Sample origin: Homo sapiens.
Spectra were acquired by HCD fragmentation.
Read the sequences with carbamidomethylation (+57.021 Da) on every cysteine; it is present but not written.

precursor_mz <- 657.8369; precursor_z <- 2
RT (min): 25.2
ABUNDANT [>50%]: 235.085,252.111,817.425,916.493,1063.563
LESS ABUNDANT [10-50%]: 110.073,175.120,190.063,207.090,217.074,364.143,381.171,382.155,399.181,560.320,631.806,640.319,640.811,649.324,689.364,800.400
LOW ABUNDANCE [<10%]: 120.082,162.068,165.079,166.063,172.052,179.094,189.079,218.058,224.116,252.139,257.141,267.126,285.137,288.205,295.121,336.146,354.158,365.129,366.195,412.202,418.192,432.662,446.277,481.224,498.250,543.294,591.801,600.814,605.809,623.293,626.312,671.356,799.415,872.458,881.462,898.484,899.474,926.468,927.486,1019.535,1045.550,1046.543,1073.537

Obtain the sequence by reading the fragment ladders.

With m/z 657.8369 and charge 2+, the precursor has a neutral mass of 1313.659 Da.

y ladder, starting at 19.018 for water plus a proton, read from the C-terminus:
y1 175.120: +156.102 = R
y2 288.205: +113.085 = L/I
y4 446.277: +158.072 = a gap, perhaps A + S, or G + T
y5 560.320: +114.043 = N
y6 689.364: +129.044 = E
y7 817.425: +128.061 = Q
y8 916.493: +99.068 = V
y9 1063.563: +147.070 = F
Step from the final y ion to the whole peptide (MH+): 251.10 = a gap, perhaps H + N

b-ion ladder, read starting at the N-terminus, from a single proton (1.007):
b2 252.111: +251.104 = a gap, perhaps H + N
b3 399.181: +147.070 = F
b4 498.250: +99.069 = V
b5 626.312: +128.062 = Q

Result: <gap 251.104>FVQEN<gap 158.072>LR, incomplete where a mass is shown. L = Leu or Ile.

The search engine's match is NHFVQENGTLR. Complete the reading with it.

NH accounts for the 251.104 gap (calc. 251.102).
GT accounts for the 158.072 gap (calc. 158.069).
Whole peptide: calculated 1313.648 Da, measured 1313.659.

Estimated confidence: confident
Matched peaks:
235.085  b2-NH3
1063.563  y9
916.493  y8
252.111  b2
817.425  y7
399.181  b3
382.155  b3-NH3
560.320  y5
689.364  y6
110.073  imm H
649.324  precursor-NH3++
381.171  b3-H2O
800.400  y7-NH3
175.120  y1
285.137  internal-HF
600.814  y10++
446.277  y4
498.250  b4
799.415  y7-H2O
481.224  b4-NH3
1046.543  y9-NH3
543.294  y5-NH3
257.141  internal-HF-CO
224.116  a2
899.474  y8-NH3
120.082  imm F
626.312  b5
671.356  y6-H2O
898.484  y8-H2O
1045.550  y9-H2O
288.205  y2